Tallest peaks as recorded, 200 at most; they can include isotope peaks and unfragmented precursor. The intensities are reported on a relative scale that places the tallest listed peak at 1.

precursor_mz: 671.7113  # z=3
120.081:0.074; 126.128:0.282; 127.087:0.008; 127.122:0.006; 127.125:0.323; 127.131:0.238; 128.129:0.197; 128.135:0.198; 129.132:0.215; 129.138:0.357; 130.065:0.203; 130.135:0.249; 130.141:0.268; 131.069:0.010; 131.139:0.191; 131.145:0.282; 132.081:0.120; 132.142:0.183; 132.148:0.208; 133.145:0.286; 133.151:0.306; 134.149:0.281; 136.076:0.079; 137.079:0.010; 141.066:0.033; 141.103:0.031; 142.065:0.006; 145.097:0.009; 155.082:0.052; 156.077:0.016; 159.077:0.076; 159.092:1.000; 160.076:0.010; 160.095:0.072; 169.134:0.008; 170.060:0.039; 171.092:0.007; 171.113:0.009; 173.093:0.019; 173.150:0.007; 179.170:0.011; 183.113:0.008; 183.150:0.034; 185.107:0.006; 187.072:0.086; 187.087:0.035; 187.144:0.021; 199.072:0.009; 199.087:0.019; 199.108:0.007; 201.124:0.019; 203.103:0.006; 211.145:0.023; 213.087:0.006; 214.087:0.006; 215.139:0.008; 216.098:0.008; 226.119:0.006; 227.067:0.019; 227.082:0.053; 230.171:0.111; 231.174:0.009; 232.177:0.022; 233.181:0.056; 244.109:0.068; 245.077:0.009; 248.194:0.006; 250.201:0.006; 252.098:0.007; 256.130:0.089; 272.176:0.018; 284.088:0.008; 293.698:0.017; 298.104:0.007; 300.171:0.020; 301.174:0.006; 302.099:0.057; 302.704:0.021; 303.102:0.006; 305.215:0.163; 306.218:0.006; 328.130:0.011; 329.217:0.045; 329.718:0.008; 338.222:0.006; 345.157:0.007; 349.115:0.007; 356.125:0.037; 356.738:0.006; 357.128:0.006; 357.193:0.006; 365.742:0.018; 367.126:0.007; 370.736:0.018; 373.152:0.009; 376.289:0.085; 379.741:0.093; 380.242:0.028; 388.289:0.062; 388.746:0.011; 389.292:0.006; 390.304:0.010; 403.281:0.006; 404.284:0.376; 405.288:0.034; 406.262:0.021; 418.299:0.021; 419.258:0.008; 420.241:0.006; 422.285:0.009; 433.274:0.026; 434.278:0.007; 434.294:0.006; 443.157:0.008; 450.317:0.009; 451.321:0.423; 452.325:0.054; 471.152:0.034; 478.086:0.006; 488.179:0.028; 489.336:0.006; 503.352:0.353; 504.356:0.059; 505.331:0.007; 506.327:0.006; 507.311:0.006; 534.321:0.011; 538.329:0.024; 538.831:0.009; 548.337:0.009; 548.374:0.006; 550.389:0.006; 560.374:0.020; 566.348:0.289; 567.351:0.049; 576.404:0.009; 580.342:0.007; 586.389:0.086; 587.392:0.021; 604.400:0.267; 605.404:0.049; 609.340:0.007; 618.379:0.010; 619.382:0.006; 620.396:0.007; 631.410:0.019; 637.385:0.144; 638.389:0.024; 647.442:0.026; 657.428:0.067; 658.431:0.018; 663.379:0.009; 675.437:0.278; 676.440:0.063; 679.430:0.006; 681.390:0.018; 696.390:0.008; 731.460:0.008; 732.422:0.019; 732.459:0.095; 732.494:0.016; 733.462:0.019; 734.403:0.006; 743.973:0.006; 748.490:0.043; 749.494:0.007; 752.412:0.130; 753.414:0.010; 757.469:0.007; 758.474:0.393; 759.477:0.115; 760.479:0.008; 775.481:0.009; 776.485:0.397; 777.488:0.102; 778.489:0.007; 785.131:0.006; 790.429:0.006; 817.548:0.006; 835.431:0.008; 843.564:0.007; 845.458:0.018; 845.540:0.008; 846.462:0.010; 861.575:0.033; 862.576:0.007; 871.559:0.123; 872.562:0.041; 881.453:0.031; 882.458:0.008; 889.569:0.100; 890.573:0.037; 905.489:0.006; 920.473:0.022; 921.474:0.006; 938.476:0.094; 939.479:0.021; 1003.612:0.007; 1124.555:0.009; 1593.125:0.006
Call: [+304.2071]-VVTATLWGEDADK[+304.2071] 99%
Modifications: a TMTpro tag on the N-terminus and a TMTpro tag on K13 | Monoisotopic mass: 2012.1076 Da | Error: +2.2 ppm | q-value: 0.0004 | Measured neutral mass: 2012.112 Da
Marked peaks:
126.128  reporter ion
127.122  reporter ion
127.125  reporter ion
127.131  reporter ion
128.129  reporter ion
128.135  reporter ion
129.132  reporter ion
129.138  reporter ion
130.135  reporter ion
130.141  reporter ion
131.139  reporter ion
131.145  reporter ion
132.142  reporter ion
132.148  reporter ion
133.145  reporter ion
133.151  reporter ion
134.149  reporter ion
145.097  internal TA-28
155.082  internal TA-18
159.077  internal GE-28
159.092  Imm-W
160.095  Imm-W+i
173.093  internal TA
183.113  internal VT-18
187.072  internal GE
187.144  internal TL-28
201.124  internal VT
215.139  internal TL
227.067  internal ED-18
244.109  internal WG
245.077  internal ED
272.176  internal LW-28
284.088  internal GED-18
300.171  internal LW
301.174  internal LW+i
302.099  internal GED
303.102  internal GED+i
305.215  intact tag
306.218  intact tag+i
357.193  internal LWG
373.152  internal WGE
376.289  a1
404.284  b1
405.288  b1+i
434.294  y1-17
451.321  y1
452.325  y1+i
488.179  internal WGED
503.352  b2
504.356  b2+i
548.337  y2-18
566.348  y2
567.351  y2+i
576.404  a3
586.389  b3-18
587.392  b3-18+i
604.400  b3
605.404  b3+i
637.385  y3
638.389  y3+i
647.442  a4
657.428  b4-18
658.431  b4-18+i
675.437  b4
676.440  b4+i
734.403  y4-18
748.490  a5
749.494  a5+i
752.412  y4
753.414  y4+i
758.474  b5-18
759.477  b5-18+i
760.479  b5-18+2i
776.485  b5
777.488  b5+i
778.489  b5+2i
861.575  a6
862.576  a6+i
871.559  b6-18
872.562  b6-18+i
881.453  y5
882.458  y5+i
889.569  b6
890.573  b6+i
920.473  y6-18
921.474  y6-18+i
938.476  y6
939.479  y6+i
1124.555  y7

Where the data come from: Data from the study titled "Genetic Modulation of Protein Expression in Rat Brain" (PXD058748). Organism: Rattus norvegicus. Experimental condition: material: whole brain. Digestion was done with trypsin. Fragmentation by HCD; spectra measured on Orbitrap Fusion.